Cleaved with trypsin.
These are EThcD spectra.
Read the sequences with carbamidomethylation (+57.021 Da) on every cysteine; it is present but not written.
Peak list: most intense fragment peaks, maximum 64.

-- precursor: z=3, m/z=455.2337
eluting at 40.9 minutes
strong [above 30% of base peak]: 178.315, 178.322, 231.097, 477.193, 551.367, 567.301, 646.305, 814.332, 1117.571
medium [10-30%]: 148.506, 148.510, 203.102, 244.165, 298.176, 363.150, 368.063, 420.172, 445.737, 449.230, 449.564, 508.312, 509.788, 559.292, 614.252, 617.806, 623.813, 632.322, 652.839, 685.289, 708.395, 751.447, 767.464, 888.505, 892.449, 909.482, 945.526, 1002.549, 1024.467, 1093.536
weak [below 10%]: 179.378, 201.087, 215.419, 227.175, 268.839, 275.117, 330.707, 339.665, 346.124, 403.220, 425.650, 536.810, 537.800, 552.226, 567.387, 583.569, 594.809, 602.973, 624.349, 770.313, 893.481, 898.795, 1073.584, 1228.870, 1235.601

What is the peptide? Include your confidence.
TEDGGHAELPLPK 99%

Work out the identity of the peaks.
{"244.165": "y2", "567.387": "y5", "767.464": "y7", "509.788": "y10(2+)", "567.301": "y11(2+)", "551.367": "z5", "751.447": "z7", "888.505": "z8", "945.526": "z9", "1002.549": "z10", "1117.571": "z11", "559.292": "z11(2+)", "623.813": "z12(2+)", "231.097": "b2", "346.124": "b3", "363.150": "c3", "420.172": "c4", "477.193": "c5", "614.252": "c6", "685.289": "c7", "814.332": "c8", "1024.467": "c10", "617.806": "c12(2+)", "203.102": "a2", "449.230": "parent-H2O(3+)", "201.087": "int. AE", "449.564": "parent-H2O(3+)+i"}